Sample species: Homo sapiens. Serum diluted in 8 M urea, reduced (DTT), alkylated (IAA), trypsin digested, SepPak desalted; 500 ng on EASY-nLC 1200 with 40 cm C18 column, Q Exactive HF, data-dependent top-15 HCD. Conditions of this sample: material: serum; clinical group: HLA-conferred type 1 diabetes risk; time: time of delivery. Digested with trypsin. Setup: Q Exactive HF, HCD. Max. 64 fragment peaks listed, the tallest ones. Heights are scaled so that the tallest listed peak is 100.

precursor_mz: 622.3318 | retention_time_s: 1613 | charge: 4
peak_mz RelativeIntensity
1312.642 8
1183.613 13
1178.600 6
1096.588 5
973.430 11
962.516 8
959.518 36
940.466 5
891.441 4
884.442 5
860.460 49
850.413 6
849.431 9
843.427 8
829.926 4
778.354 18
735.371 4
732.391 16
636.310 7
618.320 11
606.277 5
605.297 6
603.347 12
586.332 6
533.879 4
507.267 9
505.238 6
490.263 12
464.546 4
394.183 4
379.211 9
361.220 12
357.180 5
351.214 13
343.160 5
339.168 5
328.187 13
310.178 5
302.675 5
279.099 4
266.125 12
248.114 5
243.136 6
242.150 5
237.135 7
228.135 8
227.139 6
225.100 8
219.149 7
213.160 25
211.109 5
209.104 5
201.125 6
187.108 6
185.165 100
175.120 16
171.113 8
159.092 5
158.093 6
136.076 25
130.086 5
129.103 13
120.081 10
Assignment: VILGAHQEVNLESHVQEIEVSR (confidence 99%)
Modifications: none
Formula: C107H176N32O36
Precursor error: +2.2 ppm
Explained intensity: 54%
Cleavages seen: 11 of 21
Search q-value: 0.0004
From protein: Apolipoprotein(a) (LPA, P08519)
Organism: Homo sapiens
Order taken from the database: V1-I2, L3-Q7, E8-L11, V15-Q16, V20-S21
Peak assignments: [(185.165, "a2"), (959.518, "y8"), (213.160, "b2"), (732.391, "y6"), (175.120, "y1"), (1183.613, "y10"), (266.125, "int HQ"), (361.220, "y3"), (490.263, "y4"), (603.347, "y5"), (379.211, "int LGAH"), (228.135, "int NL"), (843.427, "y7-17"), (225.100, "int SH"), (1312.642, "y11"), (171.113, "int LG"), (237.135, "int HV"), (243.136, "int LE"), (158.093, "y1-17"), (187.108, "int VS"), (884.442, "y15(2+)"), (343.160, "int EVN"), (1096.588, "y9"), (357.180, "int QEV"), (242.150, "int LGA"), (339.168, "int QEV-18"), (209.104, "int AH"), (394.183, "int GAHQ")]